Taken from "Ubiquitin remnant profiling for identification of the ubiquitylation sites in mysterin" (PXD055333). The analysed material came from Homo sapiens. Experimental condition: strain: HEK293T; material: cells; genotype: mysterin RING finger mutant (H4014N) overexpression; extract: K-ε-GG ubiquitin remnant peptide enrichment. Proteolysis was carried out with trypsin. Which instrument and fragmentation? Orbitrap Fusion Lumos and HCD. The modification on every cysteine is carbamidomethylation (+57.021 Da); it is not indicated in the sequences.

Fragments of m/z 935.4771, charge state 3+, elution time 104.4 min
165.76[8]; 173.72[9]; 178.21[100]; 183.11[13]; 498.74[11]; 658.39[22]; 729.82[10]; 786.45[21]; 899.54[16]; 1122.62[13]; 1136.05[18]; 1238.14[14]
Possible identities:
  VTEPYNDLVK(gg)EELNM(ox)IQGALELR - 0.60
  another sequence or form - 0.40
Measured neutral mass: 2803.409 Da
Annotation: 183.11 [b2-H2O], 658.39 [y6], 786.45 [y7], 899.54 [y8], 1238.14 [y20²⁺]